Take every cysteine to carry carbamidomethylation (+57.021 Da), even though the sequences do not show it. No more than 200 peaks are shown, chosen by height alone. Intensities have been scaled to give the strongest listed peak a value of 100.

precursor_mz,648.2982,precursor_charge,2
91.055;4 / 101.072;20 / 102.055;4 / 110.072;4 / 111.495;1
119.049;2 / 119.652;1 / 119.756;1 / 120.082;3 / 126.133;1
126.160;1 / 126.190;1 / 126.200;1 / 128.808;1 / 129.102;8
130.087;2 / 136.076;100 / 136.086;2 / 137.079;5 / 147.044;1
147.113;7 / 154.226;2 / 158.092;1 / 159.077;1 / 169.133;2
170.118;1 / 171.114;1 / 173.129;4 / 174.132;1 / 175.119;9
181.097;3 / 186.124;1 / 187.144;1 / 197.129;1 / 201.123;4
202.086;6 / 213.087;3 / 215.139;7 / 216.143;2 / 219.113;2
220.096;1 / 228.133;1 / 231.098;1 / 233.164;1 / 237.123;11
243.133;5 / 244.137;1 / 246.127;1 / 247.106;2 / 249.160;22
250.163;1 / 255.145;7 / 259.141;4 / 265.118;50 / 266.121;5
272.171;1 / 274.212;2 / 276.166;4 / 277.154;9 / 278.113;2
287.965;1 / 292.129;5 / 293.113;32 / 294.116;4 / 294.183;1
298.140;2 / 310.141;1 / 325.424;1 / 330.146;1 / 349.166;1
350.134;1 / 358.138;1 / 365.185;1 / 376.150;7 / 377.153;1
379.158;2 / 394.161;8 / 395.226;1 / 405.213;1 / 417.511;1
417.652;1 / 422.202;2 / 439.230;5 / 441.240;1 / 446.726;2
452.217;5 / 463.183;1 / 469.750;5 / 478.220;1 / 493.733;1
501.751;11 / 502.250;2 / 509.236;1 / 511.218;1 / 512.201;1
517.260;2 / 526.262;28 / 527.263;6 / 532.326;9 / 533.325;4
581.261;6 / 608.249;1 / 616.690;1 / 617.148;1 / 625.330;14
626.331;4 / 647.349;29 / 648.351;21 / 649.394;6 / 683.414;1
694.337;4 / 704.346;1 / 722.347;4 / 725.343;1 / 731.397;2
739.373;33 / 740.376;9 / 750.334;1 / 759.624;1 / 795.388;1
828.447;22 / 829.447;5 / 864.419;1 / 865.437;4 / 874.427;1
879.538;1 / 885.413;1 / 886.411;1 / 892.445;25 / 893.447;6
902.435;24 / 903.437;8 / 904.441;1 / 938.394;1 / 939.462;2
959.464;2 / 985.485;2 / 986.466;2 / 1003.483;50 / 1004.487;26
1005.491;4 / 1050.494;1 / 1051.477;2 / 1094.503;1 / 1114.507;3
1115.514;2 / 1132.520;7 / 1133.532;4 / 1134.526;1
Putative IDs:
1. YETYNVSYTR (99%)
Modified residues: none | Formula: C58H82N14O20 | Theoretical neutral mass: 1294.5830 Da | Error: -0.9 ppm | Backbone bonds with an ion: 9 of 9 | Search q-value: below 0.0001 | Source protein: Large ribosomal subunit protein bL17m (mRpL17, Q9W0S6) | Protein positions: 106-115 | Order taken from the database: none
Peak identities:
* 102.055 = imm. E
* 136.076 = imm. Y
* 137.079 = imm. Y+i
* 158.092 = y1-17
* 175.119 = y1
* 213.087 = int ET-18
* 231.098 = int ET
* 259.141 = y2-17
* 265.118 = a2
* 266.121 = a2+i
* 276.166 = y2
* 278.113 = int YN
* 293.113 = b2
* 294.116 = b2+i
* 376.150 = b3-18
* 377.153 = b3-18+i
* 379.158 = int TYN
* 394.161 = b3
* 422.202 = y3-17
* 439.230 = y3
* 493.733 = y8-17^2
* 509.236 = y4-17
* 526.262 = y4
* 527.263 = y4+i
* 625.330 = y5
* 626.331 = y5+i
* 722.347 = y6-17
* 739.373 = y6
* 740.376 = y6+i
* 885.413 = y7-17
* 902.435 = y7
* 903.437 = y7+i
* 904.441 = y7+2i
* 1003.483 = y8
* 1004.487 = y8+i
* 1005.491 = y8+2i
* 1114.507 = y9-18
* 1115.514 = y9-18+i
* 1132.520 = y9
* 1133.532 = y9+i
* 1134.526 = y9+2i
Probably mixed in: LYQPTLESM[Oxidation]AK/2 at m/z 648.83, with y1 147.113, b2 277.154, y3 365.185, b3 405.213, y4 452.217, y5 581.261, y7 795.388, y8 892.445

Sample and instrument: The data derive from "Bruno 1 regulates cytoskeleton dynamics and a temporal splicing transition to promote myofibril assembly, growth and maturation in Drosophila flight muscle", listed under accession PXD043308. Source species: Drosophila melanogaster. Sample details: material: flight muscle. Proteolysis was carried out with trypsin. The instrument in this experiment was Q Exactive HF; ions were fragmented by HCD.